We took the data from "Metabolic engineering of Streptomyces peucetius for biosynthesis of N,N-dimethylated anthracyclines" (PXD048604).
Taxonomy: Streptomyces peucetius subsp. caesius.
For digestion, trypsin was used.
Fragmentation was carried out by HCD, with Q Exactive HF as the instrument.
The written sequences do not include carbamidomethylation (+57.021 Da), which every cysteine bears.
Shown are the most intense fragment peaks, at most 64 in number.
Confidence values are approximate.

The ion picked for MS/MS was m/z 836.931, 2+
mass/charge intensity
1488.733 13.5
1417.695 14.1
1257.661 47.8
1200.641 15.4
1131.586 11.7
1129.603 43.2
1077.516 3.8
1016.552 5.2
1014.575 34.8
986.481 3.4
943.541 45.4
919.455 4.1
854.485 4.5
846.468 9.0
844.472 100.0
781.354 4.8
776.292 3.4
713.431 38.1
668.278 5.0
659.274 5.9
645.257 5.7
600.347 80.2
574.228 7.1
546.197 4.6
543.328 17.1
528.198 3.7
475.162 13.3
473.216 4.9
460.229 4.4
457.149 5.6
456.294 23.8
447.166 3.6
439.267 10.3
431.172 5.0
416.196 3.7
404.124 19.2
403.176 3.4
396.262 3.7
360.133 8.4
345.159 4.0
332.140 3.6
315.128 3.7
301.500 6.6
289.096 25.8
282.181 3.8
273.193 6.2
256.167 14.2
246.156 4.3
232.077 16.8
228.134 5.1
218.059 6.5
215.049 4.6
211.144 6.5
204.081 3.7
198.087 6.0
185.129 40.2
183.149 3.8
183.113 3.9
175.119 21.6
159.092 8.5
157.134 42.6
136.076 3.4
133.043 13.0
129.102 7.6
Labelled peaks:
133.043: immonium C(cam)
157.134: a2
175.119: y1
183.149: int. PL-CO
185.129: b2
204.081: int. AC-CO
211.144: int. PL
218.059: int. CG
232.077: int. AC
246.156: y2
256.167: b3
282.181: int. PLA
289.096: int. ACG
315.128: int. GADA
345.159: int. IAC
360.133: int. ACGA
404.124: int. CGAD
416.196: b4
439.267: y4-NH3
456.294: y4
473.216: b5
543.328: y5
600.347: y6
713.431: y7
844.472: y8
943.541: y9
1014.575: y10
1129.603: y11
1200.641: y12
1257.661: y13
1417.695: y14
1488.733: y15
Possible sequences: {"AIACGADAVMIGSPLAR": 0.99}
PTMs: only the fixed ones; Calculated monoisotopic mass: 1671.8436 Da; Explained intensity: 81%; Backbone bonds with an ion: 14 of 16; Protein's organism: Streptomyces peucetius; Neutral mass: 1671.847 Da